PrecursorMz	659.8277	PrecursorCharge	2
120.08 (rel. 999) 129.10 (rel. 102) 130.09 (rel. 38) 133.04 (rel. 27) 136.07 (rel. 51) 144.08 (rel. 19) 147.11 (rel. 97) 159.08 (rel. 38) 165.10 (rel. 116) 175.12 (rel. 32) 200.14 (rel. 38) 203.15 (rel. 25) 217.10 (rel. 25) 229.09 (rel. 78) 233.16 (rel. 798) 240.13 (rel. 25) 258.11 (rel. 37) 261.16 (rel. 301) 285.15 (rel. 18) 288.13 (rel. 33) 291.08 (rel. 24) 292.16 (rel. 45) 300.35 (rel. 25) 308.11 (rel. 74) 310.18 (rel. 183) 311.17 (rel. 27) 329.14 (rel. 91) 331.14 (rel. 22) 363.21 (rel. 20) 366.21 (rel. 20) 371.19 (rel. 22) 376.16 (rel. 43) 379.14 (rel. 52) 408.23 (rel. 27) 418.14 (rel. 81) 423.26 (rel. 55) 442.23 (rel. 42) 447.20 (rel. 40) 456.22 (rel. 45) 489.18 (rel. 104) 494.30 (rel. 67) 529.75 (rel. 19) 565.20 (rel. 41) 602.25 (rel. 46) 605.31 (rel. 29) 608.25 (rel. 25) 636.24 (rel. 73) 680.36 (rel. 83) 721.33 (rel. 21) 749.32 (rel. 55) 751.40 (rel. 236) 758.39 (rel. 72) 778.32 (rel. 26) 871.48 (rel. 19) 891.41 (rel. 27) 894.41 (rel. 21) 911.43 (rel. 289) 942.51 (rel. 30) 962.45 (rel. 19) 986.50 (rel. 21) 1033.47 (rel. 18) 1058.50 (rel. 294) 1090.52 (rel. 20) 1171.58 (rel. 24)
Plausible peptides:
* FLFC[Carbamidomethyl]AE[Carbamidomethyl]AIYK, probability 90%
Modifications: carbamidomethylation on C4 and carbamidomethylation on E6 | Chemical formula: C63H91N13O16S | Matched intensity: 78% | Bond coverage: 9 of 9 | Source protein: Ribulose bisphosphate carboxylase large chain (rbcL, O03042) | Observed mass: 1317.641 Da
Explained peaks:
120.08  immonium F
129.10  y1-H2O+
130.09  y1-NH3+
133.04  immonium C(cam)
136.07  immonium Y
147.11  y1+
233.16  a2+
258.11  AE[Carbamidomethyl] internal
261.16  b2+
292.16  y2-H2O+
308.11  FC[Carbamidomethyl] internal
310.18  y2+
329.14  AE[Carbamidomethyl]A internal
371.19  E[Carbamidomethyl]AI internal
379.14  FC[Carbamidomethyl]A internal
408.23  b3+
418.14  C[Carbamidomethyl]AE[Carbamidomethyl] internal
423.26  y3+
442.23  AE[Carbamidomethyl]AI internal
456.22  y7++
489.18  C[Carbamidomethyl]AE[Carbamidomethyl]A internal
494.30  y4+
529.75  y8++
680.36  y5+
751.40  y6+
894.41  y7-NH3+
911.43  y7+
1058.50  y8+
1171.58  y9+

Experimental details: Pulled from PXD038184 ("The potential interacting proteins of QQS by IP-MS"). The sample material stems from Arabidopsis thaliana. The study looks for proteins that interact with QQS during Arabidopsis pollen development. Anther proteins from wild type and from plants overexpressing tagged QQS (35S:QQS-Flag or 35S:QQS-GFP) at flower stages 12-15 were immunoprecipitated with anti-Flag or GFP-Trap beads and analysed by mass spectrometry. Sample conditions: material: anthers; time: flower stage 12-15; extract: immunoprecipitate. The protease here was trypsin. Instrument used: LTQ. Fragmentation used: HCD.